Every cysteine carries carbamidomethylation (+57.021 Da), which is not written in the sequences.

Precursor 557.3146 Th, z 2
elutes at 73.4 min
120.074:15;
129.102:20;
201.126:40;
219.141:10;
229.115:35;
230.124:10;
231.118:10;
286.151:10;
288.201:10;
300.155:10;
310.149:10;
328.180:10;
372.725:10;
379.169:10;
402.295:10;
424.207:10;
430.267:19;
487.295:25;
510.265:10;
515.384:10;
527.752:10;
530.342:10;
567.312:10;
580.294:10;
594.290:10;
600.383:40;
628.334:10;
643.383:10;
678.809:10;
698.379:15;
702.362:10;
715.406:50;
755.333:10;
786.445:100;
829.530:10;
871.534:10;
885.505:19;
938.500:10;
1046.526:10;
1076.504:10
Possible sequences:
  DLVADLGAAIR (very high)
PTMs: none
Calculated mass: 1112.6190 Da
Precursor mass error: -3.9 ppm
Neutral mass: 1112.615 Da
Order not fixed by the main ion series: D1-L2, I10-R11
Fragment ions:
786.445,y8
715.406,y7
201.126,a2
600.383,y6
229.115,b2
487.295,y5
885.505,y9
430.267,y4
698.379,y7-NH3
288.201,y2
300.155,ADL internal
328.180,b3

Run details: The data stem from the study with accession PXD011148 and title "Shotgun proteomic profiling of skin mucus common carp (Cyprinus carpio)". The sample was obtained from Cyprinus carpio. Sample details: material: skin mucus; treatment: Ichthyophthirius multifiliis exposure by cohabitation; time: 1 day post-exposure; group: exposed 1 day. The protease here was trypsin. Data acquired on TripleTOF 5600.